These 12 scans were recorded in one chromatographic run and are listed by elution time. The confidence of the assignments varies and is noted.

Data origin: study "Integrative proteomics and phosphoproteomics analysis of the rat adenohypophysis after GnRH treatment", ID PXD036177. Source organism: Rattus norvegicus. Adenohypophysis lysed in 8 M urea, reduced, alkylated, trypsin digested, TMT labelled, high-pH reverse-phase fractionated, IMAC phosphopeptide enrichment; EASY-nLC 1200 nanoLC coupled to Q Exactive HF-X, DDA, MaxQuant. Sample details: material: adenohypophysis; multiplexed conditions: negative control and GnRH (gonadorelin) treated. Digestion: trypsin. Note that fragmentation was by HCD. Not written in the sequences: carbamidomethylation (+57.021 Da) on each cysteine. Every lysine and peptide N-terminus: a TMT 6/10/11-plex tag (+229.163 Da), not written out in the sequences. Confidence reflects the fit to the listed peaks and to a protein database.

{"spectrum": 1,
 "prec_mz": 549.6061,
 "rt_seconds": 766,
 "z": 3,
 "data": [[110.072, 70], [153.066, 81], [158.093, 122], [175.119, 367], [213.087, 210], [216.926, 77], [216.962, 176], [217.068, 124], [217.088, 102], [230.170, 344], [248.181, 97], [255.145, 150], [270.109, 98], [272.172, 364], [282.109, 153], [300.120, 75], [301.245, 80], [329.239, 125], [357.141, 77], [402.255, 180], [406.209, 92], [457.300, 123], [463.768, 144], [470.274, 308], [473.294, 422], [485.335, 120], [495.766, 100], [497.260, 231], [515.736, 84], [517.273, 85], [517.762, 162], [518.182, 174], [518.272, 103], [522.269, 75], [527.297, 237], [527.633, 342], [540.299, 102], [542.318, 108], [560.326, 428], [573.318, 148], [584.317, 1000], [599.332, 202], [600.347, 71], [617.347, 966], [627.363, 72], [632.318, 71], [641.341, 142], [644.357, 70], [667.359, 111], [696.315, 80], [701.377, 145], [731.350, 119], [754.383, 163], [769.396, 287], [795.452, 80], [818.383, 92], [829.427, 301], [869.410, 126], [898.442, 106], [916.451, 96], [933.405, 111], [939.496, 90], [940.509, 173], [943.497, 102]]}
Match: TAASGPDSM[+15.9949]GGPTPR
Match confidence: almost certain
Alternatives: -
Cleavages seen: 12 of 14 | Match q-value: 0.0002 | Neutral mass: 1645.796 Da
Identified fragments: 158.093 is y1-NH3, 175.119 is y1, 213.087 is internal-PD, 230.170 is tag ion, 255.145 is y2-NH3, 270.109 is internal-GPD, 272.172 is y2, 282.109 is internal-PDS-H2O, 300.120 is internal-PDS, 357.141 is internal-SGPD, 402.255 is b2, 470.274 is y4, 473.294 is b3, 515.736 is y10(2+), 527.297 is y5, 542.318 is b4-H2O, 560.326 is b4, 584.317 is y6, 599.332 is b5-H2O, 617.347 is b5, 731.350 is y7, 754.383 is y8-CH4SO, 818.383 is y8, 829.427 is b7, 869.410 is y9-CH4SO, 898.442 is b8-H2O, 916.451 is b8, 933.405 is y9

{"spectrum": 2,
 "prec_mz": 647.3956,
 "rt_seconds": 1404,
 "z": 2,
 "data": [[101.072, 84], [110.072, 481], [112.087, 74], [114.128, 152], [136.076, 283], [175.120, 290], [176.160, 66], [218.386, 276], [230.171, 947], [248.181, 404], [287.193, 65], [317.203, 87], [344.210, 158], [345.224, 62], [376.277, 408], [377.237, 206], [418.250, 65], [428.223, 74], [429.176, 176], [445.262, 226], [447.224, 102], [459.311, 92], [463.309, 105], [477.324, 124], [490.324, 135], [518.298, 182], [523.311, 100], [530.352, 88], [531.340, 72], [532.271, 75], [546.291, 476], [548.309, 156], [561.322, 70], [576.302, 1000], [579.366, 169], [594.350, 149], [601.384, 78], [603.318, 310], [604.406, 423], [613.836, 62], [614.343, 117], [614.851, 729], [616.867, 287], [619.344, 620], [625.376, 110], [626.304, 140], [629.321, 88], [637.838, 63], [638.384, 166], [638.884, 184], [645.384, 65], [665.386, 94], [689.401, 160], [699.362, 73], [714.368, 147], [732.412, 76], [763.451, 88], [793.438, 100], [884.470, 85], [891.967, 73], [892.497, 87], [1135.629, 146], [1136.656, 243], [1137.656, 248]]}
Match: STLNSVSK
Match confidence: highly likely
Alternatives: -
Cleavages seen: 7 of 7 | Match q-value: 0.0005 | Neutral mass: 1292.777 Da
Identified fragments: 230.171 is tag ion, 317.203 is b1, 376.277 is y1, 418.250 is b2, 463.309 is y2, 531.340 is b3, 638.384 is precursor-H2O(2+), 638.884 is precursor-NH3(2+), 645.384 is b4, 732.412 is b5, 763.451 is y5

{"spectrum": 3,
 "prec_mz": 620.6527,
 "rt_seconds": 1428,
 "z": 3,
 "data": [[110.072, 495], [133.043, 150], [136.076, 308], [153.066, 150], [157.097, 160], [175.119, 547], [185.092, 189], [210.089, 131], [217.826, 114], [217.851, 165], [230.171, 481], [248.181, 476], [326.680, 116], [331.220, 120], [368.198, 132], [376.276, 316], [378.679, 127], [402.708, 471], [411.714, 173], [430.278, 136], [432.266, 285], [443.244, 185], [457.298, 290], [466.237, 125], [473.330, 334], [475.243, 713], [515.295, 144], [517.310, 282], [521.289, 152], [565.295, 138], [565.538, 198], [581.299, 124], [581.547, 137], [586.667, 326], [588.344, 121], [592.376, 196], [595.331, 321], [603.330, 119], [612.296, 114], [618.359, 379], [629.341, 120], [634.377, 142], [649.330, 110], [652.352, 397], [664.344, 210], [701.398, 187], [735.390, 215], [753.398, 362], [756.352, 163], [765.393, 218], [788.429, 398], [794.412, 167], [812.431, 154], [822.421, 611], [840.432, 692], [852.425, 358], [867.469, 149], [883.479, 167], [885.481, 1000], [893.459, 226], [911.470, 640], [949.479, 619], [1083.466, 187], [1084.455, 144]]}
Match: TTYGTSAPSM[+15.9949]TSAALR
Match confidence: almost certain
Alternatives: -
Cleavages seen: 13 of 15 | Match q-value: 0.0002 | Neutral mass: 1858.936 Da
Identified fragments: 136.076 is immonium Y, 157.097 is internal-PS-CO, 175.119 is y1, 185.092 is internal-PS, 230.171 is tag ion, 331.220 is b1, 430.278 is y4, 432.266 is b2, 443.244 is y9-CH4SO(2+), 466.237 is y9-H2O(2+), 475.243 is y9(2+), 517.310 is y5, 595.331 is b3, 618.359 is y6, 652.352 is b4, 701.398 is y7-CH4SO, 735.390 is b5-H2O, 753.398 is b5, 765.393 is y7, 788.429 is y8-CH4SO, 822.421 is b6-H2O, 840.432 is b6, 852.425 is y8, 883.479 is a7, 885.481 is y9-CH4SO, 893.459 is b7-H2O, 911.470 is b7, 949.479 is y9

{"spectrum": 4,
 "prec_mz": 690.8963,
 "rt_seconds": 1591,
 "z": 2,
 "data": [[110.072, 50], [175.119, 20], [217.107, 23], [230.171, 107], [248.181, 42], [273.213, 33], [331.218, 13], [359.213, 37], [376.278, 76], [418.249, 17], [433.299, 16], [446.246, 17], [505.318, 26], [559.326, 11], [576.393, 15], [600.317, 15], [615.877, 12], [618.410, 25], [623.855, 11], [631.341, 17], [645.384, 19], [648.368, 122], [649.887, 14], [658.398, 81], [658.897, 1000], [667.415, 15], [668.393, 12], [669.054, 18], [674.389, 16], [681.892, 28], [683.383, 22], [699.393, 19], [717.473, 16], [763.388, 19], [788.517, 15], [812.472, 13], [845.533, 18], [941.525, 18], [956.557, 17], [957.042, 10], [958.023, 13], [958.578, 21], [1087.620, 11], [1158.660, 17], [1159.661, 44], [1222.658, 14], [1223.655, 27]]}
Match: ESM[+15.9949]AVLEK
Match confidence: highly likely
Alternatives: -
Cleavages seen: 7 of 7 | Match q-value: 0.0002 | Neutral mass: 1379.778 Da
Identified fragments: 230.171 is tag ion, 331.218 is a1, 359.213 is b1, 376.278 is y1, 418.249 is a2, 446.246 is b2, 505.318 is y2, 600.317 is b4-CH4SO, 618.410 is y3, 658.897 is precursor-CH4SO(2+), 681.892 is precursor-H2O(2+), 699.393 is b5-CH4SO, 717.473 is y4, 763.388 is b5, 788.517 is y5, 812.472 is b6-CH4SO, 958.578 is y7-CH4SO

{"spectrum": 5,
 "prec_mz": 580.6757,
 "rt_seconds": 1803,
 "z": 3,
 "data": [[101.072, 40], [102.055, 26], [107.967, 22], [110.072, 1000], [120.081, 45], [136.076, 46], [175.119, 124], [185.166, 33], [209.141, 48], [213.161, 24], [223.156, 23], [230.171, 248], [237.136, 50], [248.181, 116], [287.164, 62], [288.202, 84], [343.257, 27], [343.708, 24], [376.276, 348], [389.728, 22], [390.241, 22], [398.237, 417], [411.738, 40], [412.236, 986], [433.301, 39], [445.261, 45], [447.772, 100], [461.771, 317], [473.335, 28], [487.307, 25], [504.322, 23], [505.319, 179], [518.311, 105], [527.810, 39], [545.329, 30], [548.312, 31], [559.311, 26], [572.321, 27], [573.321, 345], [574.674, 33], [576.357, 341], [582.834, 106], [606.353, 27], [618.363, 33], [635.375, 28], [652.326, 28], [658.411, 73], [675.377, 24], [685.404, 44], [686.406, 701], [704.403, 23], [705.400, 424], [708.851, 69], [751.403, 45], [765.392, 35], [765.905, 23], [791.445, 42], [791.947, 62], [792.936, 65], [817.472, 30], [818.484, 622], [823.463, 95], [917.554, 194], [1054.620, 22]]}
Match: SQQLHVLEAEK
Match confidence: almost certain
Alternatives: -
Cleavages seen: 9 of 10 | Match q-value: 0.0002 | Neutral mass: 1739.005 Da
Identified fragments: 101.072 is immonium Q, 102.055 is immonium E, 110.072 is immonium H, 185.166 is internal-VL-CO, 209.141 is internal-HV-CO, 213.161 is internal-VL, 230.171 is tag ion, 237.136 is internal-HV, 376.276 is y1, 412.236 is b5(2+), 445.261 is b2, 461.771 is b6(2+), 487.307 is y2-H2O, 505.319 is y2, 518.311 is b7(2+), 527.810 is y7(2+), 545.329 is a3, 573.321 is b3, 574.674 is precursor-H2O(3+), 576.357 is y3, 582.834 is b8(2+), 658.411 is a4, 686.406 is b4, 705.400 is y4, 818.484 is y5, 823.463 is b5, 917.554 is y6, 1054.620 is y7

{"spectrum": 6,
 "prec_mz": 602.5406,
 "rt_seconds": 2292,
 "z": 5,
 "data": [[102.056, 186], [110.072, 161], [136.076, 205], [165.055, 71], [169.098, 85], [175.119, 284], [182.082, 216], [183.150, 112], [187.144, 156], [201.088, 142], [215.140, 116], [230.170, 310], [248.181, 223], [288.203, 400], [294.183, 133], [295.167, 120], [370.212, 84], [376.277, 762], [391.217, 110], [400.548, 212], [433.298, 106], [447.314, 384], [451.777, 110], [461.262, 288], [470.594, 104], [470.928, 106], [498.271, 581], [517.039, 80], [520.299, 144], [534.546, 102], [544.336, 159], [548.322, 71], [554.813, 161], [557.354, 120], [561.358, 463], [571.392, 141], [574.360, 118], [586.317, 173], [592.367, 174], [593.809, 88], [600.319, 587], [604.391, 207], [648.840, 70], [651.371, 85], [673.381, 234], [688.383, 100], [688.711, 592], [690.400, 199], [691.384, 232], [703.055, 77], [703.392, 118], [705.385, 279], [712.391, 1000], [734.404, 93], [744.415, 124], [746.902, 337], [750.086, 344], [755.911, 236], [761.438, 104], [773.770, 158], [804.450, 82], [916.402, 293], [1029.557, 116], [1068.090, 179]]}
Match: IVDKPGDHDRETLEAIAENAK
Match confidence: highly likely
Alternatives: -
Cleavages seen: 8 of 20 | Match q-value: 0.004 | Neutral mass: 3007.667 Da
Identified fragments: 102.056 is immonium E, 110.072 is immonium H, 230.170 is tag ion, 376.277 is y1, 447.314 is y2, 544.336 is y3-NH3, 557.354 is b3, 561.358 is y3, 673.381 is y4-NH3, 688.711 is b14(3+), 690.400 is y4, 712.391 is b15(3+), 744.415 is y5-NH3, 750.086 is b16(3+), 761.438 is y5, 773.770 is b17(3+), 1068.090 is b15(2+)

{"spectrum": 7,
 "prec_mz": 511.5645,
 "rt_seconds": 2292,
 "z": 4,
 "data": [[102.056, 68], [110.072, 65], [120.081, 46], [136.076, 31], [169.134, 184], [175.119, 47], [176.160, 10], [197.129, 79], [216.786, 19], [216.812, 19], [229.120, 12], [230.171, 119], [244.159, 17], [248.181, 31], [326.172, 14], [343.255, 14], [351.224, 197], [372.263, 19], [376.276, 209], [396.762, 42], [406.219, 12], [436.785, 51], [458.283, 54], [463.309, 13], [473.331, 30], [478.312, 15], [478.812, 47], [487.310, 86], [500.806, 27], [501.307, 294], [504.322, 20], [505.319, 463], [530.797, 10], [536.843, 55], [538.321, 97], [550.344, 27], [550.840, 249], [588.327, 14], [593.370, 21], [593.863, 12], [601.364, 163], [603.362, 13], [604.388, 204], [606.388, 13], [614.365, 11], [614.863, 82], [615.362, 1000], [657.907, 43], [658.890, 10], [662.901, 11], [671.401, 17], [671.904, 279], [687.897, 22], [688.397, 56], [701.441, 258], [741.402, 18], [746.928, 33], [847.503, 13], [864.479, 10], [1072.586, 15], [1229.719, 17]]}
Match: GKVEEVELPVEK
Match confidence: almost certain
Alternatives: -
Cleavages seen: 9 of 11 | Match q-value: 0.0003 | Neutral mass: 2042.229 Da
Identified fragments: 102.056 is immonium E, 169.134 is internal-PV-CO, 197.129 is internal-PV, 229.120 is internal-VE, 230.171 is tag ion, 244.159 is y2-H2O(2+), 326.172 is internal-PVE, 351.224 is y4(2+), 372.263 is b3(2+), 376.276 is y1, 436.785 is b4(2+), 487.310 is y2-H2O, 501.307 is b5(2+), 505.319 is y2, 550.840 is b6(2+), 604.388 is y3, 615.362 is b7(2+), 662.901 is b8-H2O(2+), 671.904 is b8(2+), 701.441 is y4, 1229.719 is b7

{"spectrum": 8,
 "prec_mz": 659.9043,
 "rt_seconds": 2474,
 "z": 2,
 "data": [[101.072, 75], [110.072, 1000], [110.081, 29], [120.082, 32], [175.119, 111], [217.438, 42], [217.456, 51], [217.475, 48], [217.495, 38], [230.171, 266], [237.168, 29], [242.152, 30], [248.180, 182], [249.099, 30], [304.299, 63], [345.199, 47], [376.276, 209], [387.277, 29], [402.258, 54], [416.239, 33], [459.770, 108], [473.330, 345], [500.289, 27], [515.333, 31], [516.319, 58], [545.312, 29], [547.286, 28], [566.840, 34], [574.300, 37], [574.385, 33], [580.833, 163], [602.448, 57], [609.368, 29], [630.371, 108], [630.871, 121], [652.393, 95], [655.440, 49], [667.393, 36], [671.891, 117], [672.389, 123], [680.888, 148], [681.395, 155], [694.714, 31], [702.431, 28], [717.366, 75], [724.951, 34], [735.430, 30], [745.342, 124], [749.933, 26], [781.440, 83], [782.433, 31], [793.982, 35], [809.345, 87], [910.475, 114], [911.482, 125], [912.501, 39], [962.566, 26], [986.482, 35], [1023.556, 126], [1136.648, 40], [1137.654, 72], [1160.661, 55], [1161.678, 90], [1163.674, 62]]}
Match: DTVGDLLK
Match confidence: highly likely
Alternatives: -
Cleavages seen: 4 of 7 | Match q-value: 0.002 | Neutral mass: 1317.794 Da
Identified fragments: 230.171 is tag ion, 345.199 is b1, 376.276 is y1, 545.312 is b3, 602.448 is y3, 717.366 is b5
Probably mixed in: TKDDLEVTHLIEEHQLVR (4+), giving 175.119 is y1, 515.333 is y4, 652.393 is y5, 781.440 is y6, 910.475 is y7, 1136.648 is y9, 1160.661 is b6

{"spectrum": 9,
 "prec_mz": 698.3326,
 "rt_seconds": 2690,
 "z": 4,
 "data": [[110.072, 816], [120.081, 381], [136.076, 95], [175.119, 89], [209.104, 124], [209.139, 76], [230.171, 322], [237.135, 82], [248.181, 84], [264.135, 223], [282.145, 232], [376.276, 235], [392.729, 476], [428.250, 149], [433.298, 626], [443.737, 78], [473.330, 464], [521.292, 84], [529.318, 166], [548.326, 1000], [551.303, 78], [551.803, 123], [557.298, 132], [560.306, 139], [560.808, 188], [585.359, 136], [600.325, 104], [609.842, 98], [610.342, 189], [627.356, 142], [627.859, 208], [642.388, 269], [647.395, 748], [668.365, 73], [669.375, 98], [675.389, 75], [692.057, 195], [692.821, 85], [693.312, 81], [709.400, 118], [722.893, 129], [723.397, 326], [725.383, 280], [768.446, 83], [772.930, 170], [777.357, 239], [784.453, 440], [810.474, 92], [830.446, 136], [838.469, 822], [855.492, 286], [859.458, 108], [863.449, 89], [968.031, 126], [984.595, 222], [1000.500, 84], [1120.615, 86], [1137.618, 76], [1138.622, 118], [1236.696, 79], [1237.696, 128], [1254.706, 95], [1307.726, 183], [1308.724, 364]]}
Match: GELLGCFGLTEPNHGSDPGSMETR
Match confidence: about even
Alternatives: -
Neutral mass: 2789.301 Da
Identified fragments: 110.072 is immonium H, 120.081 is immonium F, 175.119 is y1, 230.171 is tag ion, 529.318 is b3, 777.357 is y7, 859.458 is b6

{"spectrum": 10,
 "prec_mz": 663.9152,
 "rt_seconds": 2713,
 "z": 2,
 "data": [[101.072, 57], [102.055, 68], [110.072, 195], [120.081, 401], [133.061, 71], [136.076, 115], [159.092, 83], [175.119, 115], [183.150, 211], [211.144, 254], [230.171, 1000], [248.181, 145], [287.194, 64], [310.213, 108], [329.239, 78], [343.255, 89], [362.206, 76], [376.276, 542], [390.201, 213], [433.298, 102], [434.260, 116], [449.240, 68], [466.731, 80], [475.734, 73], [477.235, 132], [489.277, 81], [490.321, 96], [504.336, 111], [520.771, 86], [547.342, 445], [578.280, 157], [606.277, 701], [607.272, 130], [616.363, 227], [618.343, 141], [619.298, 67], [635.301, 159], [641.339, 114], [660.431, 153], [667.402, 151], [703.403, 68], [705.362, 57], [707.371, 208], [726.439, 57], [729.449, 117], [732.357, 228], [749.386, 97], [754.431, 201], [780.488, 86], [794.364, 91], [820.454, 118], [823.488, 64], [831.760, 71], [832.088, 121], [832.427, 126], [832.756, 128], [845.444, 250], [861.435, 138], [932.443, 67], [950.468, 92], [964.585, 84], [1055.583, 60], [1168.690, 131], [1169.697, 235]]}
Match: GFLLYQK
Match confidence: almost certain
Alternatives: -
Cleavages seen: 6 of 6 | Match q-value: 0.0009 | Neutral mass: 1325.816 Da
Identified fragments: 101.072 is immonium Q, 120.081 is immonium F, 136.076 is immonium Y, 230.171 is tag ion, 287.194 is b1, 376.276 is y1, 434.260 is b2, 504.336 is y2, 547.342 is b3, 660.431 is b4, 667.402 is y3, 780.488 is y4, 823.488 is b5

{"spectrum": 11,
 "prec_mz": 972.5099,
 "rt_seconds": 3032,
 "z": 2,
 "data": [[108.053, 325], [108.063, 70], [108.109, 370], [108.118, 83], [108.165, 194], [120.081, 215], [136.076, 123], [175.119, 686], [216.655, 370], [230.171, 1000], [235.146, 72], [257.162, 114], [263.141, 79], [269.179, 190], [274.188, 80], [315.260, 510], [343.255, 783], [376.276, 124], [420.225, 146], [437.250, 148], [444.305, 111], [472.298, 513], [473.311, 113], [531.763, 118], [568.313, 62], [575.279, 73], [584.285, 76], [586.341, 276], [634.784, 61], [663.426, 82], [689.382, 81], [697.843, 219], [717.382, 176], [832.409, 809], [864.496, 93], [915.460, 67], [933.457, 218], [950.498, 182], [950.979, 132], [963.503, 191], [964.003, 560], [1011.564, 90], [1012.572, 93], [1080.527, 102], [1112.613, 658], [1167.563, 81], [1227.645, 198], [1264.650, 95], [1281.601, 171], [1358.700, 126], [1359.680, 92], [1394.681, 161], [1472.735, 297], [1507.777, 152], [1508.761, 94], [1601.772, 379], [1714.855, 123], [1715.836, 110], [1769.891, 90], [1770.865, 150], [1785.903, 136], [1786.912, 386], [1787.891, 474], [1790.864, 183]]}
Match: IENMDTFSNLLYVR
Match confidence: almost certain
Alternatives: -
Cleavages seen: 13 of 13 | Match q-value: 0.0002 | Neutral mass: 1943.005 Da
Identified fragments: 120.081 is immonium F, 136.076 is immonium Y, 175.119 is y1, 230.171 is tag ion, 235.146 is internal-YV-CO, 257.162 is y2-NH3, 263.141 is internal-YV, 274.188 is y2, 315.260 is a1, 343.255 is b1, 420.225 is y3-NH3, 437.250 is y3, 444.305 is a2, 472.298 is b2, 586.341 is b3, 663.426 is y5, 717.382 is b4, 832.409 is b5, 864.496 is y7, 933.457 is b6, 963.503 is precursor-H2O(2+), 964.003 is precursor-NH3(2+), 1011.564 is y8, 1012.572 is y8 13C, 1080.527 is b7, 1112.613 is y9, 1167.563 is b8, 1227.645 is y10, 1281.601 is b9, 1394.681 is b10, 1472.735 is y12, 1507.777 is b11, 1601.772 is y13, 1769.891 is b13

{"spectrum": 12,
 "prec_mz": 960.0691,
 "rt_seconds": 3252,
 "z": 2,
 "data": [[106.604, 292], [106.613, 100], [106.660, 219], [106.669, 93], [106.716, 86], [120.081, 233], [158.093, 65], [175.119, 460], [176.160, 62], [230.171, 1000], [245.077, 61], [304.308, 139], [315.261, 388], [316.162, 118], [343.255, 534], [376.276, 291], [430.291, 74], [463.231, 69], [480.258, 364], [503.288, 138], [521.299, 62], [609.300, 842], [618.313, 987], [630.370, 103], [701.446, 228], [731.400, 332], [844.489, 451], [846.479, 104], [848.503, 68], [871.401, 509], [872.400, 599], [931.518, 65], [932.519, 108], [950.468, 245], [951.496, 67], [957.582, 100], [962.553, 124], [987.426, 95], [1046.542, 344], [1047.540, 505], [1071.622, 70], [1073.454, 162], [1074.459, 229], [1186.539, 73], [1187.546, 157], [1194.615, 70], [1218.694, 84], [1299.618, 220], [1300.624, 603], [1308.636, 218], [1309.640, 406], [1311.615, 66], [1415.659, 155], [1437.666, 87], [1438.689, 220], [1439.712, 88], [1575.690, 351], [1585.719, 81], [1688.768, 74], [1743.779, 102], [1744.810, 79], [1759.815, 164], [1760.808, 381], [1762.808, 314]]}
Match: SLAETLLNFPLDK
Match confidence: more likely than not
Alternatives: LSAETLLNFPLDK, less likely
Neutral mass: 1918.124 Da
Identified fragments, taking the likeliest candidate: 120.081 is immonium F, 230.171 is tag ion, 376.276 is y1, 430.291 is b2, 630.370 is b4, 701.446 is y4, 731.400 is b5, 844.489 is b6, 848.503 is y5, 957.582 is b7, 962.553 is y6, 1071.622 is b8, 1218.694 is b9
Probably mixed in: ICDLLSDFDEFSAR (2+), giving 175.119 is y1, 480.258 is y4, 503.288 is b2, 609.300 is y5, 618.313 is b3, 871.401 is y7, 931.518 is b6, 1046.542 is b7, 1073.454 is y9, 1186.539 is y10, 1299.618 is y11, 1308.636 is b9